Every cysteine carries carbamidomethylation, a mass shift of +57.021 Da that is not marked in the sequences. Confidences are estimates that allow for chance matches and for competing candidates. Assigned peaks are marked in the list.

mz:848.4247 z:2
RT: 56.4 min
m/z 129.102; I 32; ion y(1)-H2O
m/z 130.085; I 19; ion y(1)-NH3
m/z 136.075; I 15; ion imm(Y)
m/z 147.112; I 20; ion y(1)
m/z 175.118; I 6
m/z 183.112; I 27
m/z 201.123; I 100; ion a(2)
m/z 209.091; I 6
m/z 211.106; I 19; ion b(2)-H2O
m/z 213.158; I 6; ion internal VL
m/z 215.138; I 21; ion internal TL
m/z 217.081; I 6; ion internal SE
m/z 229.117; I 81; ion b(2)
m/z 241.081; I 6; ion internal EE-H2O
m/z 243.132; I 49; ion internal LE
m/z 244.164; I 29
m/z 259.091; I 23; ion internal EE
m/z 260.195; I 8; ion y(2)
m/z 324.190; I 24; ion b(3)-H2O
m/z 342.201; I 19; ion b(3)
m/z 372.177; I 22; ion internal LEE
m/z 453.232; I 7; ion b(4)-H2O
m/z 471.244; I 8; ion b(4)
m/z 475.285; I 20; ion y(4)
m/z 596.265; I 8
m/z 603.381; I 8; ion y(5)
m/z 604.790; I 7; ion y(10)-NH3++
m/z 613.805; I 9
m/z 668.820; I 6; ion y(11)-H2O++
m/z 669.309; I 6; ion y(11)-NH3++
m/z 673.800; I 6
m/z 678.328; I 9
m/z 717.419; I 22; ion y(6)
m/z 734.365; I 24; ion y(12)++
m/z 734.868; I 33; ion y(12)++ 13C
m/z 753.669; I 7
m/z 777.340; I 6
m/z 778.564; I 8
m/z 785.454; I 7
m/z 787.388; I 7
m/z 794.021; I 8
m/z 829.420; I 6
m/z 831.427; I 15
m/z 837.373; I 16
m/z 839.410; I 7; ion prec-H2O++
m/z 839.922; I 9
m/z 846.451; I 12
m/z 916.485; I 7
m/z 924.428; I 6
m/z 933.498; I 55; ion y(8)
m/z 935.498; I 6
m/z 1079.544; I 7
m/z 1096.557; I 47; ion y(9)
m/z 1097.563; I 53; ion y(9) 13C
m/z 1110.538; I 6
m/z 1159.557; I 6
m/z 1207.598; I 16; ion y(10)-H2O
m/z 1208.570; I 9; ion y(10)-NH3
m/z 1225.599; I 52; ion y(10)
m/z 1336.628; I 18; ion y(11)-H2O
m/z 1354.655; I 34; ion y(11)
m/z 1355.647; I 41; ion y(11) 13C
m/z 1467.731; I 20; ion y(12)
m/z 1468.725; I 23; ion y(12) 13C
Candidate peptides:
  EVLEEYSENKNTLK [99%]
Theoretical neutral mass: 1694.8363 Da | Intensity explained: 80% | Cleavages seen: 10 of 13 | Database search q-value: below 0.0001 | Taxon: Mytilus edulis | Neutral mass: 1694.835 Da | Order taken from the database: E1-V2, S7-E8, N11-T12

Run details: This one is from Mytilus edulis. Sample conditions: material: digestive gland mitochondria; extract: phosphoprotein enrichment; treatment: normoxic control. The protease here was trypsin. The data come from Q Exactive.